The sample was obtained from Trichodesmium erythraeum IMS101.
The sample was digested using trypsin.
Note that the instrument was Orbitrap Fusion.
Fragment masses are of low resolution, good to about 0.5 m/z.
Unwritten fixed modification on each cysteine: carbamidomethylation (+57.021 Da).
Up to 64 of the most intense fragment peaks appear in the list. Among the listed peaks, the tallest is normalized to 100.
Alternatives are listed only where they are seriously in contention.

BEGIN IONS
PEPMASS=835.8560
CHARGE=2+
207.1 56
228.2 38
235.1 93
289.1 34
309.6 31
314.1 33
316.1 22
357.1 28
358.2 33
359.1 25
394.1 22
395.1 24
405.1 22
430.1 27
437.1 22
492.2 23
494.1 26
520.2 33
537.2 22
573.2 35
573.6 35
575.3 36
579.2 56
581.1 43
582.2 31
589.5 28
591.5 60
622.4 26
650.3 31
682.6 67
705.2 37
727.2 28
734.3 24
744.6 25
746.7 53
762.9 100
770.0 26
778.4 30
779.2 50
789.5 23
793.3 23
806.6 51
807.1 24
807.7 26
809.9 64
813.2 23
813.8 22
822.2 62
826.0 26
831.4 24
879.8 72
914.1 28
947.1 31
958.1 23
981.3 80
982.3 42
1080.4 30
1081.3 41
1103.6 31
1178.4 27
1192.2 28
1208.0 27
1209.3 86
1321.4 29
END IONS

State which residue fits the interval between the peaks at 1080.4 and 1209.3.
The observed gap, 128.9, agrees with the residue mass of glutamate (E), 129.0.

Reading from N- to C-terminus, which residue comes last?
Lysine [K].

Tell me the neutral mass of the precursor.
1669.697 Da, where the mass equals 2 times (m/z − 1.00728).

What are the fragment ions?
* 492.2 = y4
* 579.2 = y5 +S
* 650.3 = y6 +A
* 779.2 = y7 +E
* 981.3 = y9 +SD
* 1080.4 = y10 +V
* 1209.3 = y11 +E
* 235.1 = b2 +SF
* 316.1 = b3-H2O
* 573.2 = b5-H2O
* 207.1 = a2
* 982.3 = y9 isotope

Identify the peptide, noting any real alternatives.
SFVQEVSDEASDDDK
Reliability: 0.99
Competing matches: none in contention

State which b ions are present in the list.
b2.

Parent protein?
Protochlorophyllide reductase (Tery_0109, Q11A66), residues 294 to 308.

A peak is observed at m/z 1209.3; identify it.
You are looking at y11 at m/z 1209.3, which corresponds to the last 11 residues (EVSDEASDDDK), charge 1+.

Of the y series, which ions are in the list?
y4, y5, y6, y7, y9, y10 and y11.